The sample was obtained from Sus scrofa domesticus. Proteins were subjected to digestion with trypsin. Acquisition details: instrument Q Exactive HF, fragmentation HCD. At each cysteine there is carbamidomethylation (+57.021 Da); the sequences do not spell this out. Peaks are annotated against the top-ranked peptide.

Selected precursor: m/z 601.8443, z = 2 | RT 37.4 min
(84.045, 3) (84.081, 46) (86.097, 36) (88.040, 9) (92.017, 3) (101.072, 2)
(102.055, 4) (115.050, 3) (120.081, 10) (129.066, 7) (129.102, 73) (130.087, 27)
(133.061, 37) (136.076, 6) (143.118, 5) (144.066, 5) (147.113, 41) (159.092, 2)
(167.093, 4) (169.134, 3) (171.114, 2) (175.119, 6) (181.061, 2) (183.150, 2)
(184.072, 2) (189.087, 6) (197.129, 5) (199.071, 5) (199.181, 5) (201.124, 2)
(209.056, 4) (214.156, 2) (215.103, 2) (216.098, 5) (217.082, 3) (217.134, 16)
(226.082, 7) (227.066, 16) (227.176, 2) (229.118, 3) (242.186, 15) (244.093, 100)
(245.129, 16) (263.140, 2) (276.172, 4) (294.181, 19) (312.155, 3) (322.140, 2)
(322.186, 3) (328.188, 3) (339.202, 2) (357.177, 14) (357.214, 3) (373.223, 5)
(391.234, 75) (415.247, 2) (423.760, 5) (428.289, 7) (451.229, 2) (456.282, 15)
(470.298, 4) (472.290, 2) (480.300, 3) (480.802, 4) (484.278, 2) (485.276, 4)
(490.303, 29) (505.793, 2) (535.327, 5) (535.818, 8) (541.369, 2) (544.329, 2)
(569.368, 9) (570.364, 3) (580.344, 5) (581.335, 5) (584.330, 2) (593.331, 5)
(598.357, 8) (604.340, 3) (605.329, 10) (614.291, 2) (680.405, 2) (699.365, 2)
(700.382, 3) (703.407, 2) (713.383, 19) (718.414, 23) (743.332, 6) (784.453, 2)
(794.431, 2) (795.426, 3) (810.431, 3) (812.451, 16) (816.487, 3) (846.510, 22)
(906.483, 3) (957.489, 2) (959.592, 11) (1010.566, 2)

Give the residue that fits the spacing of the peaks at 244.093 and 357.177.
Measured gap 113.084 versus residue mass 113.084: a match to leucine or isoleucine (L/I).

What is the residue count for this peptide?
It has 10 residues.

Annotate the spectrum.
147.113 y1 +K | 294.181 y2 +F | 391.234 y3 +P | 490.303 y4 +V | 605.329 y5 +D | 718.414 y6 +I | 846.510 y7 +K | 423.760 y7²⁺ | 959.592 y8 +L | 480.300 y8²⁺ | 544.329 y9²⁺ +Q | 244.093 b2 +DQ | 357.177 b3 +L | 485.276 b4 +K | 598.357 b5 +I | 713.383 b6 +D | 812.451 b7 +V | 129.102 y1-H2O | 130.087 y1-NH3 | 276.172 y2-H2O | 373.223 y3-H2O | 472.290 y4-H2O | 415.247 y7-NH3²⁺ | 535.327 y9-H2O²⁺ | 535.818 y9-NH3²⁺ | 226.082 b2-H2O | 227.066 b2-NH3 | 580.344 b5-H2O | 581.335 b5-NH3 | 795.426 b7-NH3 | 88.040 a1 | 216.098 a2 | 570.364 a5 | 784.453 a7 | 593.331 prec-NH3²⁺ | 169.134 internal VP-CO | 197.129 internal VP | 201.124 internal ID-CO | 215.103 internal DV | 217.134 internal PF-CO | 229.118 internal ID | 242.186 internal LK | 245.129 internal PF | 312.155 internal DVP | 328.188 internal IDV | 357.214 internal KID | 456.282 internal KIDV | 470.298 internal LKID | 84.045 Imm-Q-NH3 | 84.081 Imm-K-NH3 | 86.097 Imm-L/I | 101.072 Imm-Q | 120.081 Imm-F

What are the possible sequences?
{"DQLKIDVPFK": "99%"}

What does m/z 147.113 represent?
m/z 147.113 is y1: the last residue (K), charge 1+.

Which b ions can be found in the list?
b2, b3, b4, b5, b6 and b7.

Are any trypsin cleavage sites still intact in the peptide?
Total missed: 1 (after K4).

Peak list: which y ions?
y1, y2, y3, y4, y5, y6, y7, y8 and y9.